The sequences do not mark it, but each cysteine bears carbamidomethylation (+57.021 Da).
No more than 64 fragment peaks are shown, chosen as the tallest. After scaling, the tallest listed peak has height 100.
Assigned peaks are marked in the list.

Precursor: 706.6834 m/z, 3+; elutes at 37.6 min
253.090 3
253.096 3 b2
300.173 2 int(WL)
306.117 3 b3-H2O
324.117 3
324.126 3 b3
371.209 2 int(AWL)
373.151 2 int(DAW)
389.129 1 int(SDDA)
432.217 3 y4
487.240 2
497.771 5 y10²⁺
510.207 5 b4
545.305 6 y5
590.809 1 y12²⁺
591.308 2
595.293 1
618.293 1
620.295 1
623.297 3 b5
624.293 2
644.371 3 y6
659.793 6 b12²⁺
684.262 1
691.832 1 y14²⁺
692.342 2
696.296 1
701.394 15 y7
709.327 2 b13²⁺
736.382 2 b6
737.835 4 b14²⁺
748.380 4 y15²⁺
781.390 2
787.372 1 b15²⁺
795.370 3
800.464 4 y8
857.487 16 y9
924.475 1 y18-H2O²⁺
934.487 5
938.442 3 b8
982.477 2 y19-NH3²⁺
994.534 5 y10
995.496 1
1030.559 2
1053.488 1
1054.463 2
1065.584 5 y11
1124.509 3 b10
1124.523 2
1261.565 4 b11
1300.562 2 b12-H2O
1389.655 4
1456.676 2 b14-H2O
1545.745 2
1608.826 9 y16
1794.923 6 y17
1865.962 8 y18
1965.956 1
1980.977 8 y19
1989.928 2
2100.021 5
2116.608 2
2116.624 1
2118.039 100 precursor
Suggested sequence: HDAWLLSDDAHGVGVLAEGR (99%)
PTMs: none
Molecular formula: C92H140N28O30
Calculated mass: 2117.0290 Da
Precursor error: -0.3 ppm
Share of listed intensity explained: 83%
Bond coverage: 15 of 19
Source protein: Putative 8-amino-7-oxononanoate synthase (bioF, B8GVE2)
Position in protein: 200-219
Residues the ladder does not order: S7-D8, A17-R20

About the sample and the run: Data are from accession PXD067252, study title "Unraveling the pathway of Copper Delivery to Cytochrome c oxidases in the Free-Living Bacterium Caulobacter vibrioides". Origin (species): Caulobacter vibrioides NA1000. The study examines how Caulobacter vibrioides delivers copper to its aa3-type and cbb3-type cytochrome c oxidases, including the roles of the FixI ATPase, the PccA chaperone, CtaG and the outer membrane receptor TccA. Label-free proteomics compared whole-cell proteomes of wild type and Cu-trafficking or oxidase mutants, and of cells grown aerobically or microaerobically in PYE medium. Recorded for this sample: strain: NA1000; material: whole cells. Proteins were subjected to digestion with trypsin. Run on timsTOF Pro.